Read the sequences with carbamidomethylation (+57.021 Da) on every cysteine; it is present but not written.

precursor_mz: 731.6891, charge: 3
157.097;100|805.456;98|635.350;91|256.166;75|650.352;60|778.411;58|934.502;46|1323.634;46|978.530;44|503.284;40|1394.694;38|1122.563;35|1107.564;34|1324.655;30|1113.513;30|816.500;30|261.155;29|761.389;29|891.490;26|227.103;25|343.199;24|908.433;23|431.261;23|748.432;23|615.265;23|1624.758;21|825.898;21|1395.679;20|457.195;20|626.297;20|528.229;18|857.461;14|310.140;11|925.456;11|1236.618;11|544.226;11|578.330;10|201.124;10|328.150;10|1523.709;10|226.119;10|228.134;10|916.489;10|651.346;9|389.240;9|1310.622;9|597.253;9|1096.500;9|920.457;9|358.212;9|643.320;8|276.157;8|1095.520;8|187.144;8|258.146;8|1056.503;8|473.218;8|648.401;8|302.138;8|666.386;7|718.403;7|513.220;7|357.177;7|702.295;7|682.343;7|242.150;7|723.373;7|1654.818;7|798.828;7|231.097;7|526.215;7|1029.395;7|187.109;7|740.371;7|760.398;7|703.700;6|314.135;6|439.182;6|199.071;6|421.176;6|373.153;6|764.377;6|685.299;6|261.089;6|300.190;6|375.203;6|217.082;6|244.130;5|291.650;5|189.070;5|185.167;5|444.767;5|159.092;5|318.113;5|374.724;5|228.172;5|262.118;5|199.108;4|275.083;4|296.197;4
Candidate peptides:
1) (+43.01)-LVSPETEASEESLQFNLEK 0.99
Chemical formula: C94H149N23O37 | Calculated mass: 2192.0485 Da | Protein: TP53-binding protein 1 (TP53BP1, Q12888) | Protein positions: 991-1009 | Species: Homo sapiens
Identified fragments:
- y2, 276.157
- y3, 389.240
- y4, 503.284
- y5, 650.352
- y6, 778.411
- y7, 891.490
- y8, 978.530
- y9, 1107.564
- y10, 1236.618
- y11, 1323.634
- y12, 1394.694
- y13, 1523.709
- y14, 1624.758
- b1, 157.097
- b2, 256.166
- b3, 343.199
- y2-H2O, 258.146
- y6-H2O, 760.398
- y6-NH3, 761.389
- a2, 228.172
- TEA internal, 302.138
- PET-H2O internal, 310.140
- SPE internal, 314.135
- PET internal, 328.150
- NLE internal, 357.177
- FNL internal, 375.203
- PETE internal, 457.195
- PETEA internal, 528.229
- PETEAS internal, 615.265

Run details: The sample comes from Homo sapiens. Conditions of this sample: strain: U2OS; treatment: untreated; time: 0 h; extract: His10-SUMO-2 conjugate purification (denaturing). For digestion, trypsin was used. Which fragmentation method? HCD.